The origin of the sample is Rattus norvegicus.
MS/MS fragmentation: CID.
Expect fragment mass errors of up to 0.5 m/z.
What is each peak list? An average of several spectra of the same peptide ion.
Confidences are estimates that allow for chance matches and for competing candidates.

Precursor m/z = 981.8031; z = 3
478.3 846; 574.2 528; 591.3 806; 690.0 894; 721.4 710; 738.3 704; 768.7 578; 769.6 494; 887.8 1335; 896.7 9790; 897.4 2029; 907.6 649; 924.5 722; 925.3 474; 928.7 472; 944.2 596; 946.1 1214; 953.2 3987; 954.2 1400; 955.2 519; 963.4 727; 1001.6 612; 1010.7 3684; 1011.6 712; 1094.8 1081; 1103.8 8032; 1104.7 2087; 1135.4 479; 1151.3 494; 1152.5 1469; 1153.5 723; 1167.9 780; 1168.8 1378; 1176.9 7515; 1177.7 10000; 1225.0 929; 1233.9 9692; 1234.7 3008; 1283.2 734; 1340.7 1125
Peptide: YTNVIFWDLPGTGTPNFHTDTYLDR
Reliability: fairly confident
Mods: none; Molecular formula: C136H191N33O41; Calculated monoisotopic mass: 2942.3875 Da; Share of listed intensity explained: 65%; Order not fixed by the main ion series: Y1-N3, P10-T14, P15-R25
Fragment annotation: 896.7 = y16++, 1233.9 = y21++, 1103.8 = y19++, 1176.9 = y20++, 953.2 = y17++, 1010.7 = y18++, 1152.5 = b9, 1094.8 = y19-H2O++, 1225.0 = y21-H2O++ or y21-NH3++, 690.0 = y11++, 478.3 = b4, 591.3 = b5, 1283.2 = y22++, 1153.5 = b9 13C, 924.5 = b7, 721.4 = b6-NH3, 738.3 = b6, 907.6 = b7-NH3, 1001.6 = y18-H2O++, 944.2 = y17-H2O++, 574.2 = b5-NH3